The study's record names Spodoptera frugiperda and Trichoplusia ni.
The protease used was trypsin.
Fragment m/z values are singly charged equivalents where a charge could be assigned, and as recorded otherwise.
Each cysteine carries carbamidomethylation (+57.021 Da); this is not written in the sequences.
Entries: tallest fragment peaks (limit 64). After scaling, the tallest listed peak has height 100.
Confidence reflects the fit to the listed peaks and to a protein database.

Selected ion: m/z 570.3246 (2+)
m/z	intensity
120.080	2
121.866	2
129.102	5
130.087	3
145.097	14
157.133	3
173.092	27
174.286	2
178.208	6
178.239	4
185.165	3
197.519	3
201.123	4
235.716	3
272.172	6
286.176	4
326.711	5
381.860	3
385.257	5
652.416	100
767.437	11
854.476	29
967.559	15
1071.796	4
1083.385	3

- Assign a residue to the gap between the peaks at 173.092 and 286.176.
  Taking the difference yields 113.084, in agreement with leucine or isoleucine (L/I), residue mass 113.084.

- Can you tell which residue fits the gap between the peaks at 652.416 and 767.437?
  The gap comes to 115.021. The residue that fits is aspartate (D), residue mass 115.027.

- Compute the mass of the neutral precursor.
  1138.635 Da, obtained as 2 × (m/z − 1.00728).

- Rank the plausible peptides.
  TALSDPGIIPR (confidence 0.99)

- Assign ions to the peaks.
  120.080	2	?
121.866	2	?
129.102	5	?
130.087	3	?
145.097	14	a2
157.133	3	?
173.092	27	b2
174.286	2	?
178.208	6	?
178.239	4	?
185.165	3	?
197.519	3	?
201.123	4	internal-LS
235.716	3	?
272.172	6	y2
286.176	4	b3
326.711	5	y6++
381.860	3	?
385.257	5	y3
652.416	100	y6
767.437	11	y7
854.476	29	y8
967.559	15	y9
1071.796	4	?
1083.385	3	?

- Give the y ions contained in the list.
  y2, y3, y6, y7, y8 and y9.